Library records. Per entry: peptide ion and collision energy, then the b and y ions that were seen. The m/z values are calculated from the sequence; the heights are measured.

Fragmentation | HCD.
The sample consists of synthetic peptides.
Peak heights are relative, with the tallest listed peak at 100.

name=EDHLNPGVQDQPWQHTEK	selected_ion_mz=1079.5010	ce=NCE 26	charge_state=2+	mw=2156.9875
# Product m/z, Relative intensity, annotation
382.136, 31, b3+
495.220, 33, b4+
514.262, 18, y4+
609.263, 100, b5+
925.453, 46, y7+
957.466, 44, y16++
1053.511, 37, y8+
1105.491, 19, b10+
1233.549, 12, b11+
1296.597, 12, y10+
1549.739, 42, y13+
1663.782, 15, y14+
//

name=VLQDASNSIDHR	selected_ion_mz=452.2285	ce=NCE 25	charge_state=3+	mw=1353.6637
# Product m/z, Relative intensity, annotation
156.593, 1, y2++
175.119, 6, y1+
213.160, 36, b2+
214.106, 1, y3++
270.648, 1, y4++
312.178, 35, y2+
314.164, 3, y5++
341.218, 4, b3+
371.186, 5, y6++
414.702, 12, y7++
427.205, 18, y3+
450.220, 18, y8++
456.245, 1, b4+
507.734, 47, y9++
527.282, 1, b5+
540.289, 8, y4+
571.763, 100, y10++
614.314, 1, b6+
627.321, 11, y5+
628.305, 47, y11++
728.357, 1, b7+
741.364, 6, y6+
815.389, 1, b8+
828.396, 7, y7+
899.433, 6, y8+
1014.460, 6, y9+
1142.518, 1, y10+
//

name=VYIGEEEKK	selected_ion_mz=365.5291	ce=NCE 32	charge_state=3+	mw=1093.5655
# Product m/z, Relative intensity, annotation
138.108, 1, y2++
147.113, 12, y1+
202.629, 1, y3++
263.139, 9, b2+
275.208, 34, y2+
331.671, 1, y5++
360.182, 7, y6++
404.250, 13, y3+
416.724, 5, y7++
498.256, 1, y8++
533.293, 15, y4+
662.336, 7, y5+
719.357, 100, y6+
832.441, 9, y7+
//

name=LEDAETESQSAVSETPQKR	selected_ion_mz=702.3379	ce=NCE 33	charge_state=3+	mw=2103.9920
# Product m/z, Relative intensity, annotation
175.119, 21, y1+
216.140, 8, y3++
243.134, 67, b2+
264.666, 2, y4++
303.214, 4, y2+
315.190, 3, y5++
358.161, 45, b3+
423.227, 6, y7++
429.198, 10, b4+
431.272, 2, y3+
472.762, 4, y8++
508.280, 4, y9++
528.325, 50, y4+
551.796, 11, y10++
558.241, 6, b5+
615.826, 7, y11++
629.373, 37, y5+
659.341, 34, y12++
723.863, 20, y13++
758.416, 22, y6+
774.387, 62, y14++
788.331, 3, b7+
838.908, 32, y15++
845.448, 100, y7+
874.427, 27, y16++
931.940, 70, y17++
944.516, 49, y8+
996.461, 20, y18++
1015.553, 30, y9+
1102.585, 43, y10+
1230.644, 10, y11+
1317.676, 16, y12+
1446.718, 4, y13+
1547.766, 1, y14+
//

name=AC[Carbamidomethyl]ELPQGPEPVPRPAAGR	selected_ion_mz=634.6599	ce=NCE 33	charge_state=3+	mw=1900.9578
# Product m/z, Relative intensity, annotation
175.119, 2, y1+
232.075, 14, b2+
303.178, 1, y3+
361.118, 20, b3+
362.714, 1, y7++
460.775, 7, y9++
471.267, 3, y5+
474.202, 2, b4+
573.823, 5, y11++
602.333, 17, y12++
666.363, 6, y13++
714.889, 100, y14++
724.421, 1, y7+
771.431, 10, y15++
835.952, 11, y16++
920.542, 1, y9+
//

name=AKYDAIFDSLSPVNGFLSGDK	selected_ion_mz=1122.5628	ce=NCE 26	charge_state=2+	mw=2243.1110
# Product m/z, Relative intensity, annotation
147.113, 3, y1+
200.139, 9, b2+
319.161, 12, y3+
363.203, 7, b3+
406.193, 27, y4+
478.230, 26, b4+
519.277, 18, y5+
549.267, 21, b5+
662.351, 65, b6+
666.346, 3, y6+
723.367, 22, y7+
809.419, 29, b7+
837.410, 23, y8+
924.446, 49, b8+
1011.478, 15, b9+
1022.997, 4, y19++
1033.531, 100, y10+
1049.510, 12, b20++
1120.563, 81, y11+
1124.562, 46, b10+
1211.594, 57, b11+
1233.647, 17, y12+
1320.679, 37, y13+
1407.715, 8, b13+
1435.706, 22, y14+
1521.758, 7, b14+
1582.775, 41, y15+
1695.859, 3, y16+
//

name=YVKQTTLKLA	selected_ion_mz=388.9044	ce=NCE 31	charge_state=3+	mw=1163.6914
# Product m/z, Relative intensity, annotation
203.139, 71, y2+
222.663, 4, y4++
263.139, 28, b2+
331.234, 100, y3+
391.234, 13, b3+
444.318, 51, y4+
451.787, 34, y8++
501.321, 8, y9++
519.293, 30, b4+
545.366, 24, y5+
620.340, 7, b5+
646.413, 26, y6+
774.472, 19, y7+
//